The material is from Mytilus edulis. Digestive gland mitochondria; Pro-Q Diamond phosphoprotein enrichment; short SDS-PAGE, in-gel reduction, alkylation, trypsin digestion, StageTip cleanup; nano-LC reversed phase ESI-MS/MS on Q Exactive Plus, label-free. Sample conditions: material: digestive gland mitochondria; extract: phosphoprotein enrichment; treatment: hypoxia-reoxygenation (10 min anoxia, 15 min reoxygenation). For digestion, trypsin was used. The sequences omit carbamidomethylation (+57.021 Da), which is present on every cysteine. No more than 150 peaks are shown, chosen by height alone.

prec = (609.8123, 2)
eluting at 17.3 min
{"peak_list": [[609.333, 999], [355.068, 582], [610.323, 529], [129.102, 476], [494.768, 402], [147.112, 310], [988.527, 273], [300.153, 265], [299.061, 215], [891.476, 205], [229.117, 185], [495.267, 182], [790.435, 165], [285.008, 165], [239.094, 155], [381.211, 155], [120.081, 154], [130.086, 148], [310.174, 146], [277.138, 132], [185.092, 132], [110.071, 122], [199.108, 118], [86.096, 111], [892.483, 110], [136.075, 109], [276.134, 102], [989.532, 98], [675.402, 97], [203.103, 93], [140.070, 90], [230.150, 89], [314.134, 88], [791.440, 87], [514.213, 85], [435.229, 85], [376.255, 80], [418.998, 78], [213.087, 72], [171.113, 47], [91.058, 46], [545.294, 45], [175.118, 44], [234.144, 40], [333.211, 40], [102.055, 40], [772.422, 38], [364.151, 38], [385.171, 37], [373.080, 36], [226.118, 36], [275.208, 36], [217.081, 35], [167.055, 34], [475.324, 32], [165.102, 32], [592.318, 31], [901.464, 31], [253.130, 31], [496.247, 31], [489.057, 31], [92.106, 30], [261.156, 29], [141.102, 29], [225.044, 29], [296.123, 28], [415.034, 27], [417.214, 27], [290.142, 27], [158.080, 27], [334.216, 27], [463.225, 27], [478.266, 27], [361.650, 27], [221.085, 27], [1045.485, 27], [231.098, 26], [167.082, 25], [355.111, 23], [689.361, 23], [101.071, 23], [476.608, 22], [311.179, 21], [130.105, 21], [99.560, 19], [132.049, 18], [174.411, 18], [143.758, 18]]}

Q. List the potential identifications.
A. ETPTDAEVTKK, 99%

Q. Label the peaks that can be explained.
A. 102.055: a1 | 129.102: y1-H2O | 130.086: y1-NH3 | 130.105: y1-H2O isotope | 147.112: y1 | 203.103: a2 | 213.087: b2-H2O | 231.098: b2 | 275.208: y2 | 296.123: internal PTD-H2O | 300.153: a3 | 314.134: internal PTD | 376.255: y3 | 385.171: internal PTDA | 475.324: y4 | 494.768: y9^2+ | 495.267: y9^2+ isotope | 514.213: internal PTDAE | 545.294: y10^2+ | 675.402: y6 | 772.422: y7-H2O | 790.435: y7 | 791.440: y7 isotope | 891.476: y8 | 892.483: y8 isotope | 988.527: y9 | 989.532: y9 isotope

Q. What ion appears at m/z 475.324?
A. m/z: 475.324 | Ion: y4 | Description: the last 4 residues (VTKK), charge 1+

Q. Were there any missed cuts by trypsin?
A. 1, C-terminal to K10.

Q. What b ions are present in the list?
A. b2.